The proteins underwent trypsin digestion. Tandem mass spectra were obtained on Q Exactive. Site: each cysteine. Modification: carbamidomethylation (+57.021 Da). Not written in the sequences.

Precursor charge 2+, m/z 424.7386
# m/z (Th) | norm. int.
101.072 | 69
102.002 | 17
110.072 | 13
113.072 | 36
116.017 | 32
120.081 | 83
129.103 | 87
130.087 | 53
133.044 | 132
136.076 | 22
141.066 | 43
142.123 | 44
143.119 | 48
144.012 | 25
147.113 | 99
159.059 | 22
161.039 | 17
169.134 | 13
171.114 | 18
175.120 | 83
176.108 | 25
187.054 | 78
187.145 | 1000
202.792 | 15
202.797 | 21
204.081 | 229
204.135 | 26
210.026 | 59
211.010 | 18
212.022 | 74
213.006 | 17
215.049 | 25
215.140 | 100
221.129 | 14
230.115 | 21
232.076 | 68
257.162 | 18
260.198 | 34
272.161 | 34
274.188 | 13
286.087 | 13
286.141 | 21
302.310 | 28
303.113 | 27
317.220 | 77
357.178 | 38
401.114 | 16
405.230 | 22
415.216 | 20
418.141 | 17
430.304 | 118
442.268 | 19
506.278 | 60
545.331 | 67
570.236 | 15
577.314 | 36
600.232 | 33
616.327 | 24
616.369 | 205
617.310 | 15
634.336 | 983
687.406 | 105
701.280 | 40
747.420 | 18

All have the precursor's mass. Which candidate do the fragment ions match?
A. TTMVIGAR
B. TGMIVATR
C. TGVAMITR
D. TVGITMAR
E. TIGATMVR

Chosen: E (TIGATMVR).

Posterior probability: 99%
Peaks accounted for: a2 at 187.145, y6 at 634.336, b2 at 215.140, y1 at 175.120, y4 at 506.278, internal-IG-CO at 143.119, y5 at 577.314, b3 at 272.161, y6-H2O at 616.327, y3 at 405.230, internal-GAT at 230.115, y2-NH3 at 257.162, y7 at 747.420, internal-IG at 171.114, y6-NH3 at 617.310, y2 at 274.188